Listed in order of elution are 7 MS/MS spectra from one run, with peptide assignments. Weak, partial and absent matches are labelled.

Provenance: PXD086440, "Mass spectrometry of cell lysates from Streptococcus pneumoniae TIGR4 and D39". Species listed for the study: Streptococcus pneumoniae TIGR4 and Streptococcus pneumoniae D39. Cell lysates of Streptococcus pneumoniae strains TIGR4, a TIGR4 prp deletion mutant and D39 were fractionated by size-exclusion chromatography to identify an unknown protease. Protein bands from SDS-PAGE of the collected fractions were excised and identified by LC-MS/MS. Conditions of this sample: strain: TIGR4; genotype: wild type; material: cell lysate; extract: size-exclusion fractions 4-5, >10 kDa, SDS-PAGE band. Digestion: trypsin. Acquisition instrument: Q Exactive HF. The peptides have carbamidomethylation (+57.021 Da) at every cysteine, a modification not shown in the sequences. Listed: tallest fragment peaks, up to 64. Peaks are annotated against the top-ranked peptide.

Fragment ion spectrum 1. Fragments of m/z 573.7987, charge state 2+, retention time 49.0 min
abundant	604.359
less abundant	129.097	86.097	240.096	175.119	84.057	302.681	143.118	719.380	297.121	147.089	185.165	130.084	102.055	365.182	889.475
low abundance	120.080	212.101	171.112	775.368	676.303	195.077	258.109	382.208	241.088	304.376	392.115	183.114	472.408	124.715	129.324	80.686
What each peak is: immonium L/I = 86.097 | a1 = 102.055 | immonium F = 120.080 | int(GI-CO) = 143.118 | int(GI) = 171.112 | y1 = 175.119 | b2-H2O = 240.096 | b2 = 258.109 | b3-H2O = 297.121 | y5(2+) = 302.681 | y5 = 604.359 | y6 = 719.380 | y8 = 889.475
Sequences that fit:
1. EQGIDPFGKR (prob. 0.90)
Protein: Lysine--tRNA ligase (lysS, Q04LI2)
Taxon: Streptococcus pneumoniae
Precursor neutral mass: 1145.583 Da

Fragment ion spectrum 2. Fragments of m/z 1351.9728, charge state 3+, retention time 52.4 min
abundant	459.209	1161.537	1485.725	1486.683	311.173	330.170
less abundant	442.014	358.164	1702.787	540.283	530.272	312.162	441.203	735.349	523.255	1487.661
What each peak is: int(PVN) = 311.173 | b3 = 330.170 | int(VEE) = 358.164 | b4-H2O = 441.203 | b4 = 459.209 | y7 = 735.349 | y11 = 1161.537 | y14 = 1485.725 | b28-H2O(2+) = 1486.683
Sequences that fit:
1. TVEEVPVNPNEGTVEGTSNQETEKPVQPAEETQTNSGK (prob. 0.60)
2. none of these (prob. 0.40)
Precursor neutral mass: 4052.897 Da

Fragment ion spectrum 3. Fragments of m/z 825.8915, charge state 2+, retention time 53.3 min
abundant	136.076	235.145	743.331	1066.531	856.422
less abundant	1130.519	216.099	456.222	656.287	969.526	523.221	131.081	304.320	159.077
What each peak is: int(SA-CO) = 131.081 | immonium Y = 136.076 | int(SA) = 159.077 | int(SQ) = 216.099 | a2 = 235.145 | y4 = 456.222 | y7 = 743.331 | y8 = 856.422 | b10 = 1066.531
Sequences that fit:
1. YVSQGM[+15.9949]ILSAEHDGK (prob. 0.90)
Protein: Methionine--tRNA ligase (metG, P67580)
Taxon: Streptococcus pneumoniae
Precursor neutral mass: 1649.768 Da

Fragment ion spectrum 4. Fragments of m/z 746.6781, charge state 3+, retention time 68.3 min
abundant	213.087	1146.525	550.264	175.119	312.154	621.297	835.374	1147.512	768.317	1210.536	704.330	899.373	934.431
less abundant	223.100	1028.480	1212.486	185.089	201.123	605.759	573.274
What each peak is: y1 = 175.119 | b2 = 201.123 | int(VPD) = 312.154 | y4 = 550.264 | y10(2+) = 605.759 | y5 = 621.297 | y6-CH4SO = 704.330 | y7-CH4SO = 835.374 | y7 = 899.373 | b10 = 1028.480 | y10-CH4SO = 1146.525 | y10 = 1210.536
Sequences that fit:
1. LSLDNQSGNVPDVMM[+15.9949]APYDR (prob. 0.45)
2. LSLDNQSGNVPDVM[+15.9949]MAPYDR (prob. 0.45)
Too few site-determining ions to place the modification firmly.
Protein: Maltooligosaccharide ABC transporter solute-binding lipoprotein (malX, P59213)
Taxon: Streptococcus pneumoniae
Precursor neutral mass: 2237.012 Da

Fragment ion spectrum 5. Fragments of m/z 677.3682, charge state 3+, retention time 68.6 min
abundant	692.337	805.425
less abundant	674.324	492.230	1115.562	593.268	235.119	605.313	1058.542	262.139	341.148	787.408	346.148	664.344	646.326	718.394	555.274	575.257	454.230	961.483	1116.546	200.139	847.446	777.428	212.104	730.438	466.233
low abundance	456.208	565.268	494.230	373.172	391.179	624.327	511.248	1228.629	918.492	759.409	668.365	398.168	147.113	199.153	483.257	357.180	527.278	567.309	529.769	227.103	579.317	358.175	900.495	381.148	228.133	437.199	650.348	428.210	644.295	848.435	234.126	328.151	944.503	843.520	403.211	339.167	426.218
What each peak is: y1 = 147.113 | a2 = 200.139 | b2 = 228.133 | b3-NH3 = 339.167 | b6 = 644.295 | y6 = 730.438 | y7 = 843.520
Sequences that fit:
1. NLQSNSLQGGSTLTQQLIK (prob. 0.90)
Protein: Penicillin-binding protein 1A (ponA, Q04707)
Taxon: Streptococcus pneumoniae
Precursor neutral mass: 2029.083 Da
Apparently also in the isolation window: HPETGAVIIGPNELITEDK, 3+, precursor 678.35. Ions: b2 = 235.119 | y2 = 262.139 | y3 = 391.179 | y4 = 492.230 | b6 = 593.268 | y5 = 605.313 | y6 = 718.394 | b9 = 918.492 | y8 = 961.483 | y11 = 1228.629

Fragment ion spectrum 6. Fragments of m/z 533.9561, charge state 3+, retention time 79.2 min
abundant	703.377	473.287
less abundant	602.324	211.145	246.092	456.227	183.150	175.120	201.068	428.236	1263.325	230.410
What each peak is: y1 = 175.120 | int(PL-CO) = 183.150 | int(PL) = 211.145 | b2 = 246.092 | a4 = 428.236 | b4 = 456.227 | y4 = 473.287 | y5 = 602.324 | y6 = 703.377
Sequences that fit:
1. MNPLIQSLTEGQLR (prob. 0.90)
Protein: Large ribosomal subunit protein bL19 (rplS, Q04K32)
Taxon: Streptococcus pneumoniae
Precursor neutral mass: 1598.846 Da

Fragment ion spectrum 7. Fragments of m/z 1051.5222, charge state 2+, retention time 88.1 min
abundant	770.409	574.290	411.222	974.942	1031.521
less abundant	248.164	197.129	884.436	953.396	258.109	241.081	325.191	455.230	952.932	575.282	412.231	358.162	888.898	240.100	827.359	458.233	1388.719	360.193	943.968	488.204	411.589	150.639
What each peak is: b2-H2O = 197.129 | int(QE-H2O) = 240.100 | y2 = 248.164 | int(QE) = 258.109 | b3-H2O = 325.191 | int(EID) = 358.162 | int(PVY) = 360.193 | y3 = 411.222 | y4 = 574.290 | y6 = 770.409 | y7 = 884.436 | y8 = 1031.521
Sequences that fit:
1. LTQEEIDEIFNPVYYTK (prob. 0.90)
Protein: Adenylosuccinate lyase (purB, A0A0H2ZQC4)
Taxon: Streptococcus pneumoniae
Precursor neutral mass: 2101.030 Da